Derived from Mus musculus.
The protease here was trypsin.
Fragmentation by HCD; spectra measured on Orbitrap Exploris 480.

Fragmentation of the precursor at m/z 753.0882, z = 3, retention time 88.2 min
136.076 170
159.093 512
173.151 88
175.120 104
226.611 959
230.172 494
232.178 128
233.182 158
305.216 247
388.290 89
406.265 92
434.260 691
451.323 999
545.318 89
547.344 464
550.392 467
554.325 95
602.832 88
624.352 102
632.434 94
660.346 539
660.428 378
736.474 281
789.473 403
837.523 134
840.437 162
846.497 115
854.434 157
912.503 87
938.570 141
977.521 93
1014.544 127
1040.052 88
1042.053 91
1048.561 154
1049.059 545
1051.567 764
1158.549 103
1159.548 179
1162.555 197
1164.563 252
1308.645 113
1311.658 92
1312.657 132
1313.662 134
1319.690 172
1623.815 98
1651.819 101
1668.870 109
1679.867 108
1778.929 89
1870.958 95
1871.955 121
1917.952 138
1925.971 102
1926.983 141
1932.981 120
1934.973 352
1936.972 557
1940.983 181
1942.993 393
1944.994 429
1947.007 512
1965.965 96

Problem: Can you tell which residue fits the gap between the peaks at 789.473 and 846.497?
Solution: The gap amounts to 57.024; the matching residue is glycine (G) at residue mass 57.021.

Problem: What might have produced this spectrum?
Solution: [TMTpro]-ELIEGSRDDTTWVK[TMTpro]
Probability correct: 0.99
Could also be: -

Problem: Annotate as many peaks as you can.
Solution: 159.093 = immonium W, 305.216 = cleaved tag, 406.265 = a1, 434.260 = b1, 451.323 = y1, 545.318 = b7++, 547.344 = b2, 550.392 = y2, 602.832 = b8++, 632.434 = a3, 660.346 = b9++, 660.428 = b3, 736.474 = y3, 789.473 = b4, 837.523 = y4, 846.497 = b5, 854.434 = b12++, 912.503 = y13++, 938.570 = y5, 1319.690 = b9

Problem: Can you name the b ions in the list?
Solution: b1, b2, b3, b4, b5, b7, b8, b9 and b12.

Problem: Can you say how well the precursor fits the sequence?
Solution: m/z (calc) = 753.0822; error = +8.0 ppm.

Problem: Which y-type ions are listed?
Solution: y1, y2, y3, y4, y5 and y13.

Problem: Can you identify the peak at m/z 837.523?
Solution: The peak at m/z 837.523 is y4: the last 4 residues (TWVK), charge 1+.